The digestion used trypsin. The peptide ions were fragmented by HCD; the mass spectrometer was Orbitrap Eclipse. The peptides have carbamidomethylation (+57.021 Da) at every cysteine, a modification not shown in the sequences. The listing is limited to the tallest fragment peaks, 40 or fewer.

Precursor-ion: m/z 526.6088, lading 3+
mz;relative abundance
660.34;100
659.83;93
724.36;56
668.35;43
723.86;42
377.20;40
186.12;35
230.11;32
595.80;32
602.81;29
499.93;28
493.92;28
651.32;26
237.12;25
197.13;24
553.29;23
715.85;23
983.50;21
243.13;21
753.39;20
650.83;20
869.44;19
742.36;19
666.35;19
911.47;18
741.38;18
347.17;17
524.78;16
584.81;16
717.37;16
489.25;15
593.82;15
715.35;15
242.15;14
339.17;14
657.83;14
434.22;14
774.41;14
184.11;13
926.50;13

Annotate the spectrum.
230.11 b3 +GAT, 774.41 b8, 911.47 b9 +H, 553.29 b11 2+ +HG, 602.81 b12 2+ +V, 659.83 b13 2+ +N, 723.86 b14 2+ +Q, 242.15 y2-H2O, 243.13 y2-NH3, 983.50 y9-NH3, 584.81 y11-NH3 2+, 666.35 y12-NH3 2+, 650.83 b13-H2O 2+, 651.32 b13-NH3 2+, 715.35 b14-NH3 2+, 660.34 b13 2+ iso1, 724.36 b14 2+ iso1

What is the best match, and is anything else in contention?
GATYGKPVHHGVNQL
Posterior probability: 99%

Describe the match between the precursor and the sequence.
The error is -4.1 ppm, given a calculated m/z of 526.6110.

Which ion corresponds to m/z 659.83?
m/z 659.83 is assigned as b13 2+, that is, the first 13 residues (GATYGKPVHHGVN), charge 2+.